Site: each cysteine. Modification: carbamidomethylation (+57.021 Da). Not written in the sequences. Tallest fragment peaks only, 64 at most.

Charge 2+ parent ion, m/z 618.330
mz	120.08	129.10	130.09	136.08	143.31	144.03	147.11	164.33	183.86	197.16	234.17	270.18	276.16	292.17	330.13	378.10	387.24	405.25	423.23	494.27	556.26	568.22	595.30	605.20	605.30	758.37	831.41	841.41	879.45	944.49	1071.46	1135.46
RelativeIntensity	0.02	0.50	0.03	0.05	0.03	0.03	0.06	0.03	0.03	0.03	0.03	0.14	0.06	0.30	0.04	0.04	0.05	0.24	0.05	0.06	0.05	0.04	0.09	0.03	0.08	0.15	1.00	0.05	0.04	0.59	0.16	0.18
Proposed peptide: YKLPESELEK
How sure: firm, 99%
Also possible: n/a
PTMs: none; Chemical formula: C56H90N12O19; Calculated monoisotopic mass: 1234.6445 Da; Bonds covered: 4 of 9; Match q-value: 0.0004; Taxon: Trichoplusia ni; Stretches of unproven order: Y1-K2, P4-L8
Peak labels: 129.10 -> y1-H2O, 130.09 -> y1-NH3, 136.08 -> Y immonium, 147.11 -> y1, 276.16 -> y2, 292.17 -> b2, 387.24 -> b3-H2O, 405.25 -> b3, 556.26 -> internal PESEL, 831.41 -> y7, 944.49 -> y8

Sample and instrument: The study covers Spodoptera frugiperda and Trichoplusia ni. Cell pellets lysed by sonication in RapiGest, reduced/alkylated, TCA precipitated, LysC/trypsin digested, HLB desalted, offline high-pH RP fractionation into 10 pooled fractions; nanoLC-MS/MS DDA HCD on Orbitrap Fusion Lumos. Protein cleavage by trypsin. Note that fragments of known charge are reported as if singly charged.